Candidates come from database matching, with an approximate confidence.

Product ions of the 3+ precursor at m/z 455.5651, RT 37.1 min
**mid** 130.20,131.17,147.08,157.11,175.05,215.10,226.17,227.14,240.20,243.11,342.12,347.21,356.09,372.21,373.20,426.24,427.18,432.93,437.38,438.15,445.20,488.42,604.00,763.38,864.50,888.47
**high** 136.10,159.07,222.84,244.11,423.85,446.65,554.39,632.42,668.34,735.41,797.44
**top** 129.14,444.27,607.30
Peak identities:
a2+	131.17
imm(Y)	136.10
y1-H2O+	157.11
b2+	159.07
y1+	175.05
y4++	222.84
y3+	347.21
b4+	372.21
y7-H2O++	423.85
y4-H2O+	426.24
y4-NH3+	427.18
y7++	432.93
y4+	444.27
y4+ M+1	445.20
y8-H2O++	488.42
y9++	554.39
y10++	604.00
y5+	607.30
y11++	632.42
y6+	735.41
y7+	864.50
Potential peptides:
  TGVNEEKYPTAR - very high, 99%
PTMs: none
Molecular formula: C58H93N17O21
Precursor mass error: +0.2 ppm
Intensity explained: 60%
Cleavages seen: 10 of 11
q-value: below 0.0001

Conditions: Derived from Salmonella phage SPN3US. Sample details: material: cells; medium: M9CA medium with glucose. Cleavage enzyme: trypsin. Spectrometer: Orbitrap Fusion Lumos. Fragment tolerance: 0.5 m/z.